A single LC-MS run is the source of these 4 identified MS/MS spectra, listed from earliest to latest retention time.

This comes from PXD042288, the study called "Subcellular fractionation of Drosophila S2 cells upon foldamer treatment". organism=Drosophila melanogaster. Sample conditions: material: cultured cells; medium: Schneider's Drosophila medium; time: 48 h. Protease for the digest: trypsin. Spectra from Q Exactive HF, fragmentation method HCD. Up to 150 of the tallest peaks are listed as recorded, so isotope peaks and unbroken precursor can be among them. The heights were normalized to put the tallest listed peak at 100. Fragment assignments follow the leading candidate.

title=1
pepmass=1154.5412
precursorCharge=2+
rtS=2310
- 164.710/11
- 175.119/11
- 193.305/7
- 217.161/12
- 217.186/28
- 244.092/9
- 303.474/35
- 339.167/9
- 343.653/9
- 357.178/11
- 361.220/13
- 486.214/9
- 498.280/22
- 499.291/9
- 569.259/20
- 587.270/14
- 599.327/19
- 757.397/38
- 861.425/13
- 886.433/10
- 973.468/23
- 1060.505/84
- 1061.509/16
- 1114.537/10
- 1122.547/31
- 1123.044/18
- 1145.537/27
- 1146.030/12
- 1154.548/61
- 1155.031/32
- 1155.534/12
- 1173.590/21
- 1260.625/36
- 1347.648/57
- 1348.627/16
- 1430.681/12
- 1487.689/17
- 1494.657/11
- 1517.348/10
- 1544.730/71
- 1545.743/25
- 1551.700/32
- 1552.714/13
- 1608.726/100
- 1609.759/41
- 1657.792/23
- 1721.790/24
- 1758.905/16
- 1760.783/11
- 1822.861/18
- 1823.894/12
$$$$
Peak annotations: y1 = 175.119, b2 = 244.092, b3-H2O = 339.167, b3 = 357.178, y3 = 361.220, b4 = 486.214, y4 = 498.280, b5-H2O = 569.259, b5 = 587.270, y5 = 599.327, y7 = 757.397, y17++ = 861.425, y8 = 886.433, y9 = 973.468, y10 = 1060.505, y10 13C = 1061.509, parent-CH4SO++ = 1122.547, parent-CH4SO++ 13C = 1123.044, parent-H2O++ = 1145.537, parent-H2O++ 13C = 1146.030, parent++ = 1154.548, y11 = 1173.590, y12 = 1260.625, y13 = 1347.648, y14-CH4SO = 1430.681, b15-CH4SO = 1487.689, y16-CH4SO = 1544.730, y16-CH4SO 13C = 1545.743, b15 = 1551.700, b15 13C = 1552.714, b16 = 1608.726, y17 = 1721.790, y18 = 1822.861
Assignment: ENLETLGGM(ox)SSISSEGTTHSVR (near certain)
Modified residues: oxidation on M9 | Error: +1.3 ppm | Bonds covered: 16 of 21 | Residues the ladder does not order: E1-N2, L6-M9, S20-V21

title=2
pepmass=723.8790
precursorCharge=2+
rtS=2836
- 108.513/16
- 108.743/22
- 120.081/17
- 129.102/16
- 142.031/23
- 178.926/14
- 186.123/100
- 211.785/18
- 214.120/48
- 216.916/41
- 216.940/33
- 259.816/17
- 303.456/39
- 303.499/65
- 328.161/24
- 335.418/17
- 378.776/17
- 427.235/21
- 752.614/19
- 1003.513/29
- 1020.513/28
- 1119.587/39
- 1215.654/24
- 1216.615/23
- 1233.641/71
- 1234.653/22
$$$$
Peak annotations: imm(F) = 120.081, y1-H2O = 129.102, a2 = 186.123, b2 = 214.120, b3 = 328.161, b4 = 427.235, y8-NH3 = 1003.513, y8 = 1020.513, y9 = 1119.587, y10-NH3 = 1216.615, y10 = 1233.641, y10 13C = 1234.653
Assignment: NVNVQNFHLSFK (very likely)
Modified residues: none | Error: +1.3 ppm | Bonds covered: 3 of 11 | Residues the ladder does not order: N1-V2, Q5-K12

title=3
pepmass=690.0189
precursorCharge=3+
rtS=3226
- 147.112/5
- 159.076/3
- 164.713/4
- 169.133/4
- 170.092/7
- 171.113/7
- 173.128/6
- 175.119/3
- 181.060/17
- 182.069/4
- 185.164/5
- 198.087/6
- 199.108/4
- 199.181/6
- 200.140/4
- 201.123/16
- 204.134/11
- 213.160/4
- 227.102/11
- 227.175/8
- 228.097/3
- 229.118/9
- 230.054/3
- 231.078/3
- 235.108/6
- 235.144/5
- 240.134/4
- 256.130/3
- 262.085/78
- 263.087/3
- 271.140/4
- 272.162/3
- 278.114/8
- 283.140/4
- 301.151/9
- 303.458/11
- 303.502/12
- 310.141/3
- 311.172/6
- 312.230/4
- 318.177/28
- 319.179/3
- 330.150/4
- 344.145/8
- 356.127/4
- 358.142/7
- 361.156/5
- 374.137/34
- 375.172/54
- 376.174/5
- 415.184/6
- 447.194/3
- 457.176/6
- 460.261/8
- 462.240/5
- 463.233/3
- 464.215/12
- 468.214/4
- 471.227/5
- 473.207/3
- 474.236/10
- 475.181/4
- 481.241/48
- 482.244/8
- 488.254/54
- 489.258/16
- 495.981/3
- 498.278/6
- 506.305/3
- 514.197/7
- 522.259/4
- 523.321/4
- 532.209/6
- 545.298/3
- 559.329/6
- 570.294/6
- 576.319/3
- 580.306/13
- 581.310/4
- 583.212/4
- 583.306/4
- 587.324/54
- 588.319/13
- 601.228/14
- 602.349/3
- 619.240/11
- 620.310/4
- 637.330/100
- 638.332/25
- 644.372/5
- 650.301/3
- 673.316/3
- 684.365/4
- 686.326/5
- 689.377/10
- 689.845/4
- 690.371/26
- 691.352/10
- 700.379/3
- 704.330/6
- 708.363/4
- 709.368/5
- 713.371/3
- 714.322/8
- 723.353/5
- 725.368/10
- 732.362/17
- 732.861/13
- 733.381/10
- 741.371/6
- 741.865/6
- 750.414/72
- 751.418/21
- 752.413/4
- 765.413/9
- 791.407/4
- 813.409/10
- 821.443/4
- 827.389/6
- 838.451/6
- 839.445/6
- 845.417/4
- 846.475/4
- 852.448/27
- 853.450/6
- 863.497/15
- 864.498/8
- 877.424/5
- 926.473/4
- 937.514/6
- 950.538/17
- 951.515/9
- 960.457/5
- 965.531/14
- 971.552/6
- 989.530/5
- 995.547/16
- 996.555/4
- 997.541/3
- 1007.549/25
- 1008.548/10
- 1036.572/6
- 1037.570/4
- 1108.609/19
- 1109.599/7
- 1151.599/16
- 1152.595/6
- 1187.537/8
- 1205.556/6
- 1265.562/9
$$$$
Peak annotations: y1 = 147.112, int. TG = 159.076, int. IG = 171.113, int. SI-CO = 173.128, int. IV-CO = 185.164, b2-CH4SO = 198.087, int. PE-CO = 199.108, int. II-CO = 199.181, int. SI = 201.123, y2 = 204.134, int. IV = 213.160, int. PE = 227.102, int. II = 227.175, b2 = 262.085, b2 13C = 263.087, int. YN = 278.114, y3-NH3 = 301.151, b3-CH4SO = 311.172, y3 = 318.177, y3 13C = 319.179, int. PEM(ox)-H2O = 356.127, b3-NH3 = 358.142, int. PEM(ox) = 374.137, b3 = 375.172, b3 13C = 376.174, a4 = 460.261, y4-H2O = 463.233, y4-NH3 = 464.215, b4-NH3 = 471.227, int. VPEM(ox) = 473.207, y4 = 481.241, y4 13C = 482.244, b4 = 488.254, b4 13C = 489.258, b5-CH4SO = 523.321, int. PEM(ox)TG = 532.209, a5 = 559.329, b5-NH3 = 570.294, y5 = 580.306, y5 13C = 581.310, b5 = 587.324, int. PEM(ox)TGS = 619.240, y6-NH3 = 620.310, y6 = 637.330, y6 13C = 638.332, b6 = 684.365, y14-CH4SO++ = 709.368, y14-H2O++ = 732.362, y14-H2O++ 13C = 732.861, y7-NH3 = 733.381, y14++ = 741.371, y7 = 750.414, y7 13C = 751.418, b7 = 813.409, y16-H2O++ = 838.451, y8-NH3 = 846.475, y8 = 863.497, y8 13C = 864.498, y9 = 950.538, b8 = 960.457, y10-H2O = 989.530, y10 = 1007.549, y10 13C = 1008.548, y11 = 1108.609, b11-H2O = 1187.537, b11 = 1205.556
Assignment: NM(ox)IIVPEM(ox)TGSIIGVYNGK (near certain)
Modified residues: oxidation on M2 and oxidation on M8 | Error: -1.5 ppm | Bonds covered: 17 of 18 | Residues the ladder does not order: N1-M2

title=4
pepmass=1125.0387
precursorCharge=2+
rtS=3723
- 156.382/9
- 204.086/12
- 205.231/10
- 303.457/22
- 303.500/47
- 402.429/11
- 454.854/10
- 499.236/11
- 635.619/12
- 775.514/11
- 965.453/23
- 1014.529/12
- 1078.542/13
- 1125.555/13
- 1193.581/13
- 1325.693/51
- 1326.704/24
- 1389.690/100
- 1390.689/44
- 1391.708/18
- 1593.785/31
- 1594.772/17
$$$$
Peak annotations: y8 = 965.453, y9 = 1078.542, y10 = 1193.581, y12-CH4SO = 1325.693, y12-CH4SO 13C = 1326.704, y12 = 1389.690, y12 13C = 1390.689, y14 = 1593.785
Assignment: LYDTYGFPVDLTQLM(ox)AEEK (very likely)
Modified residues: oxidation on M15 | Error: +0.8 ppm | Bonds covered: 5 of 18 | Residues the ladder does not order: L1-Y5, G6-F7, P8-V9, T12-K19